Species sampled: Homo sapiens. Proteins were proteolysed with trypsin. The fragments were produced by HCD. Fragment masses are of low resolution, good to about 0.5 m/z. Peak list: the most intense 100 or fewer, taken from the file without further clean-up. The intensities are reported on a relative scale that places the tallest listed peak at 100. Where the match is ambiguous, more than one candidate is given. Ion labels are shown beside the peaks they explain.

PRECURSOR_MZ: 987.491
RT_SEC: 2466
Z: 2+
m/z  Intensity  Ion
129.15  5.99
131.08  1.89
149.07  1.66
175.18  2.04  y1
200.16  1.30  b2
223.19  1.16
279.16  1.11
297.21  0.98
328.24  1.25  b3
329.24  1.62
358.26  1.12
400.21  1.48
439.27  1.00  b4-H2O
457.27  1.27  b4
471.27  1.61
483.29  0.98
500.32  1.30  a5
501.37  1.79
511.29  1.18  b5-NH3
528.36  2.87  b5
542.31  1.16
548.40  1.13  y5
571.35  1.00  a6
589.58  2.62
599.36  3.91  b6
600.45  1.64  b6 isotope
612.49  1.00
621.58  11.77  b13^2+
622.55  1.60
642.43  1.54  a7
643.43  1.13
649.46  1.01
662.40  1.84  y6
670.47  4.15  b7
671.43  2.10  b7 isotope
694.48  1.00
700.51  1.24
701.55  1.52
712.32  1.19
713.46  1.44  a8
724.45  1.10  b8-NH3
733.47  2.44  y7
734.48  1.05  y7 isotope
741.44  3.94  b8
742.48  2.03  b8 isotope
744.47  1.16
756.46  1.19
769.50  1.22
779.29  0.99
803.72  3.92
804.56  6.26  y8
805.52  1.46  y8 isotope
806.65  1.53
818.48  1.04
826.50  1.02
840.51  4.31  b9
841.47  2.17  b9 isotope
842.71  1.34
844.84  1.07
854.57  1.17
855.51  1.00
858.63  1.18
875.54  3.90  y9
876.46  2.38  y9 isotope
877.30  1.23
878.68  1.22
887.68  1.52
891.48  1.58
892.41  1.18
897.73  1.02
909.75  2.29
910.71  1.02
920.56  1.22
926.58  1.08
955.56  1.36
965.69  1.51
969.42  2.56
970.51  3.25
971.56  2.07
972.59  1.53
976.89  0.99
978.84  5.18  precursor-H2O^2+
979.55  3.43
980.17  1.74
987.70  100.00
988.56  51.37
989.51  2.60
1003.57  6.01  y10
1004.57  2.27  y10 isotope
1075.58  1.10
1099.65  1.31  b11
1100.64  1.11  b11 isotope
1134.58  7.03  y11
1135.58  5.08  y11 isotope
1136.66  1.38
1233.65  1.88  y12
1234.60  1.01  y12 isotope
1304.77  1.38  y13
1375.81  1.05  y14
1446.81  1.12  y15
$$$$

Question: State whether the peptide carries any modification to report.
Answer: No, there is none to report.

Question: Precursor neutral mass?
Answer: With 1.00728 as the proton mass, (m/z − 1.00728) × 2 = 1972.967 Da.

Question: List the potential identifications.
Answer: KAQEAAAAVMQAAANSAQSR, 0.90

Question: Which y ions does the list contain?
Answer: y1, y5, y6, y7, y8, y9, y10, y11, y12, y13, y14 and y15.

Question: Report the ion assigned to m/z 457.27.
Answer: Peak at m/z 457.27, assigned b4: the first 4 residues (KAQE), charge 1+.

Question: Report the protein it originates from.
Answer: AT-rich interactive domain-containing protein 1B (ARID1B, Q8NFD5), residues 1011 to 1030.

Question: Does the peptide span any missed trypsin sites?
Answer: After K1; 1 in total.